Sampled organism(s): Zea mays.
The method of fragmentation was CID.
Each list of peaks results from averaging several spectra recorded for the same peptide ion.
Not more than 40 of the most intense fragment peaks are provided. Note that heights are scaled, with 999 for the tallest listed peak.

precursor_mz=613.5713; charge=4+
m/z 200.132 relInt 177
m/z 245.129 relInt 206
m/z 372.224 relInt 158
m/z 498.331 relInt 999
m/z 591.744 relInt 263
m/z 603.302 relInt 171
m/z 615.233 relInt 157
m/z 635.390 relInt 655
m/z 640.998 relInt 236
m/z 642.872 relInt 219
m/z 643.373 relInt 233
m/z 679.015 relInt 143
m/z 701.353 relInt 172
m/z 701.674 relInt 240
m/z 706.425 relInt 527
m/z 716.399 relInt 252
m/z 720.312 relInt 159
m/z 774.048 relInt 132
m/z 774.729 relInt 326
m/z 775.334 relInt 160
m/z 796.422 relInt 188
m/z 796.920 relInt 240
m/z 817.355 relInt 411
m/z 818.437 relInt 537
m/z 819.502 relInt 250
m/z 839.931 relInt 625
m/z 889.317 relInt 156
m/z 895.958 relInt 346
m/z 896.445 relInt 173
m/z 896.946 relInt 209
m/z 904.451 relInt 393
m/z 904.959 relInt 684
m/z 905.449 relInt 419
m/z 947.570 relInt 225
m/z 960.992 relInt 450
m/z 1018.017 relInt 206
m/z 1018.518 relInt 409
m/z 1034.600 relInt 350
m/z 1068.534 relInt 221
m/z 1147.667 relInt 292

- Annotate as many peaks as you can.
  498.331 y(4)
635.390 y(5)
706.425 y(6)
819.502 y(7)
947.570 y(8)
1034.600 y(9)
1147.667 y(10)
642.872 y(11)^2+
716.399 y(12)^2+
796.422 y(13)^2+
839.931 y(14)^2+
904.451 y(15)^2+
603.302 y(15)^3+
960.992 y(16)^2+
640.998 y(16)^3+
1018.017 y(17)^2+
679.015 y(17)^3+
1068.534 y(18)^2+
245.129 b(2)
643.373 y(11)^2+ M+1
796.920 y(13)^2+ M+1
904.959 y(15)^2+ M+1
905.449 y(15)^2+ M+2
1018.518 y(17)^2+ M+1

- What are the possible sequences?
  IMATNLESC[Carbamidomethyl]FHLSQLAHPLLR
Probability correct: 0.99

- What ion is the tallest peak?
  m/z: 498.331 | Ion: y(4) | Description: the last 4 residues (PLLR), charge 1+

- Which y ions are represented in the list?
  y4, y5, y6, y7, y8, y9, y10, y11, y12, y13, y14, y15, y16, y17 and y18.

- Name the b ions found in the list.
  b2.

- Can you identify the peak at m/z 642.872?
  The signal at m/z 642.872 is annotated y(11)^2+: the last 11 residues (HLSQLAHPLLR), charge 2+.